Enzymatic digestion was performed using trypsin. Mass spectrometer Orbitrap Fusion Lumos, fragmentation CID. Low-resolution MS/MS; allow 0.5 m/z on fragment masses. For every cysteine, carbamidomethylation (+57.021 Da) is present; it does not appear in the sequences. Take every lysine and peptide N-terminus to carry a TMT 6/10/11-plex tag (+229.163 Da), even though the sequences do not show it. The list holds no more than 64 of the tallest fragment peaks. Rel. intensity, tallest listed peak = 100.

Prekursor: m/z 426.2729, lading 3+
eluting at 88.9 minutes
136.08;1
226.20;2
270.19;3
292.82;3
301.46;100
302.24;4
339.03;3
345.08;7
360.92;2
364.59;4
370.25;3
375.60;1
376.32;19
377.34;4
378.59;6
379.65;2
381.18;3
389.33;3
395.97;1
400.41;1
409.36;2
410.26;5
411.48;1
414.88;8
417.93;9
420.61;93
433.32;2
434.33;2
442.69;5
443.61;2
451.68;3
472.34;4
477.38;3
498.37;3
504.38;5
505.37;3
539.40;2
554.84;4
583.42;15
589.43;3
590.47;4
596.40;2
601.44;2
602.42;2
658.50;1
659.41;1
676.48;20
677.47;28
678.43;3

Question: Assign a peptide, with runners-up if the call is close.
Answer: VIFSPQK (99%)

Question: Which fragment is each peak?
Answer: 301.46 is y3++ or a1; 420.61 is p-H2O+++; 676.48 is b4; 376.32 is y1; 583.42 is y3-H2O; 504.38 is y2; 377.34 is y1 isotope; 589.43 is b3; 601.44 is y3

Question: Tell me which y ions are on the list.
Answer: y1, y2 and y3.

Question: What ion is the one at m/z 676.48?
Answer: m/z 676.48 is b4: the first 4 residues (VIFS), charge 1+.

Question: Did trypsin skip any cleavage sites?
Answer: The peptide contains none.

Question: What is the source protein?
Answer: Vacuolar protein sorting-associated protein 33B (VPS33B, Q9H267), residues 113 to 119.